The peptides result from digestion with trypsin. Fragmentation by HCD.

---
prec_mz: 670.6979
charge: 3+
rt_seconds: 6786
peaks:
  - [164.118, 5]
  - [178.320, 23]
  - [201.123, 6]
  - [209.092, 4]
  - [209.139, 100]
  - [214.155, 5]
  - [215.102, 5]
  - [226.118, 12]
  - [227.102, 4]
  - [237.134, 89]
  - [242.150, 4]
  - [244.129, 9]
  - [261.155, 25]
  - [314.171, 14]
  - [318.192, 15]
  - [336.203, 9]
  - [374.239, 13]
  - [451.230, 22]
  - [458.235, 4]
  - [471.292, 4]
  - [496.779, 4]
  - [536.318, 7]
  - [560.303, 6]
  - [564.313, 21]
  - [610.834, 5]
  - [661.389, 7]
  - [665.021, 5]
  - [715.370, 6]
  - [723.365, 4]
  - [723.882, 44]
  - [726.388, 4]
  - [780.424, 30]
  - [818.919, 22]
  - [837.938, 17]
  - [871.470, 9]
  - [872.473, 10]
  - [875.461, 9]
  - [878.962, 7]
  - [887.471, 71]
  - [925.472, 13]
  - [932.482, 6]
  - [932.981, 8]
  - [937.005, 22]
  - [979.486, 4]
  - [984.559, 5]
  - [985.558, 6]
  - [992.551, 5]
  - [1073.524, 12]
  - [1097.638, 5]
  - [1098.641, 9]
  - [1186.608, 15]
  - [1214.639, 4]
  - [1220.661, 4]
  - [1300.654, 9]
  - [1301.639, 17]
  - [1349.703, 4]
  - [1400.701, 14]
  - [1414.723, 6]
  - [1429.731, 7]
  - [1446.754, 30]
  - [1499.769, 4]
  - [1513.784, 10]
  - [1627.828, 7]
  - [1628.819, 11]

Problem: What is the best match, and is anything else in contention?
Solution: HVVDIPELDRLYGELNK
ID confidence: 90%

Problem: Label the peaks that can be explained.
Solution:
a2 209.139
b2 237.134
y15^2 887.471
y12^2 723.882
y12 1446.754
y13^2 780.424
y2 261.155
b4 451.230
y16^2 937.005
b14^2 818.919
b5 564.313
y14^2 837.938
b3-H2O 318.192
internal VVD 314.171
y3 374.239
b4^2 226.118
y2-NH3 244.129
b3 336.203
b15^2 875.461
b16^2+i 932.981
y12-NH3 1429.731
y15-NH3^2 878.962
a5 536.318
y5 560.303
y12-NH3^2 715.370
b16^2 932.482
y10^2 610.834
internal VD 215.102
precursor-NH3^3 665.021
y8 992.551
y10 1220.661
y11 1349.703
internal PE 227.102
y6 723.365
internal PE-H2O 209.092
y8^2 496.779

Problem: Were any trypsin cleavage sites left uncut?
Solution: Number missed: 1, directly after R10.

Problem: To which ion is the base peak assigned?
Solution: Ion a2 is the peak at m/z 209.139: the first 2 residues (HV), charge 1+, minus CO.